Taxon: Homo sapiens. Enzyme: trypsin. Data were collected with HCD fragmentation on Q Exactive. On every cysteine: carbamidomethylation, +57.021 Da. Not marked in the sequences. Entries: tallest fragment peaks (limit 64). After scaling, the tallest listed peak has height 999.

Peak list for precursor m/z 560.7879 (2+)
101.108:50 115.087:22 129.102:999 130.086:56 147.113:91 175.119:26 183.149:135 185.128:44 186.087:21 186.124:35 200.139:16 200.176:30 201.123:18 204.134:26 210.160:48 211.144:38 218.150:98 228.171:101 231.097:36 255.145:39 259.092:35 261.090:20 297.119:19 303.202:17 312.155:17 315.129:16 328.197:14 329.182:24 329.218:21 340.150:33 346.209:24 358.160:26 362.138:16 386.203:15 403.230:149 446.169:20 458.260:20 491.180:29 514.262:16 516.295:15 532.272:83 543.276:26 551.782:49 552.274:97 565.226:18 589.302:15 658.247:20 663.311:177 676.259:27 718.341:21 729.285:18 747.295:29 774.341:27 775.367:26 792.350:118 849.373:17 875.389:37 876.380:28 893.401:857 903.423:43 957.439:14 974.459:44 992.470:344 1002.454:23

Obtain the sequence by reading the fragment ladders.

For the precursor at m/z 560.7879 in charge state 2+, the neutral mass is 1119.561 Da.

The y ions, taken from the C-terminus, build up from water plus a proton (19.018):
y1 147.113: +128.095 = K
y2 218.150: +71.037 = A
y3 346.209: +128.059 = Q
y4 403.230: +57.021 = G
y5 532.272: +129.042 = E
y6 663.311: +131.039 = M
y7 792.350: +129.039 = E
y8 893.401: +101.051 = T
y9 992.470: +99.069 = V
Delta mass, final y ion to intact peptide (MH+): 128.10 = K

Take a proton (1.007) as the start and read the b series from the N-terminus:
b2 228.171: +227.164 = perhaps K + V (order unknown)
b3 329.218: +101.047 = T
b4 458.260: +129.042 = E
b5 589.302: +131.042 = M
b6 718.341: +129.039 = E
b7 775.367: +57.026 = G
b8 903.423: +128.056 = Q
b9 974.459: +71.036 = A
Beyond the last b ion, up to the whole peptide (MH+, less water): 128.10 = K

Matched peptide: KVTEMEGQAK. Calculated mass: 1119.559 Da.

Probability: 99%
Annotated peaks: 147.113 -> y1+ +K, 218.150 -> y2+ +A, 346.209 -> y3+ +Q, 403.230 -> y4+ +G, 532.272 -> y5+ +E, 663.311 -> y6+ +M, 792.350 -> y7+ +E, 893.401 -> y8+ +T, 992.470 -> y9+ +V, 228.171 -> b2+ +KV, 329.218 -> b3+ +T, 458.260 -> b4+ +E, 589.302 -> b5+ +M, 718.341 -> b6+ +E, 775.367 -> b7+ +G, 903.423 -> b8+ +Q, 974.459 -> b9+ +A, 129.102 -> y1-H2O+, 130.086 -> y1-NH3+, 200.139 -> y2-H2O+, 201.123 -> y2-NH3+, 328.197 -> y3-H2O+, 329.182 -> y3-NH3+, 386.203 -> y4-NH3+, 514.262 -> y5-H2O+, 774.341 -> y7-H2O+, 875.389 -> y8-H2O+, 876.380 -> y8-NH3+, 210.160 -> b2-H2O+, 211.144 -> b2-NH3+, 957.439 -> b9-NH3+, 101.108 -> a1+, 200.176 -> a2+, 551.782 -> precursor-H2O++, 552.274 -> precursor-NH3++, 186.087 -> int(GQ), 231.097 -> int(TE), 261.090 -> int(EM), 297.119 -> int(EGQ-H2O), 315.129 -> int(EGQ), 362.138 -> int(TEM), 446.169 -> int(MEGQ), 491.180 -> int(TEME)